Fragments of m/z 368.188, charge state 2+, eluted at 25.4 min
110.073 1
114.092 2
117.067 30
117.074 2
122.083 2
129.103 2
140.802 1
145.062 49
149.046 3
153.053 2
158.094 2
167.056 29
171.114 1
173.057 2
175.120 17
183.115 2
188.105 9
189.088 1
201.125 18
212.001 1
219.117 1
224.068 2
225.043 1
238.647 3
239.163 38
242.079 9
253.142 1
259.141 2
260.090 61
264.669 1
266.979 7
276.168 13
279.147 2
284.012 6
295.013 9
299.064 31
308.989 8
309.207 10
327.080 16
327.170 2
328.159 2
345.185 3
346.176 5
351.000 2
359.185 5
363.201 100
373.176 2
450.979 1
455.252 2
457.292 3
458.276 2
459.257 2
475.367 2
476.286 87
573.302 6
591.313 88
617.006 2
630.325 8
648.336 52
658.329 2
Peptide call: SGDLSTR 0.99
Theoretical neutral mass: 734.3559 Da | Explained intensity: 73% | Bonds covered: 6 of 6 | From protein: Trem-like transcript 2 protein (TREML2, Q5T2D2) | Taxon: Homo sapiens | Stretches of unproven order: none
What each peak is: 117.067 is a2, 145.062 is b2, 158.094 is y1-17, 173.057 is internal-GD, 175.120 is y1, 183.115 is internal-LS-18, 189.088 is internal-ST, 201.125 is internal-LS, 238.647 is y4^2+, 242.079 is b3-18, 259.141 is y2-17, 260.090 is b3, 276.168 is y2, 346.176 is y3-17, 359.185 is precursor-18^2+, 363.201 is y3, 373.176 is b4, 458.276 is y4-18, 459.257 is y4-17, 476.286 is y4, 573.302 is y5-18, 591.313 is y5, 630.325 is y6-18, 648.336 is y6

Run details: The sample material stems from Homo sapiens. Digest: trypsin. For these spectra the fragmentation method was HCD.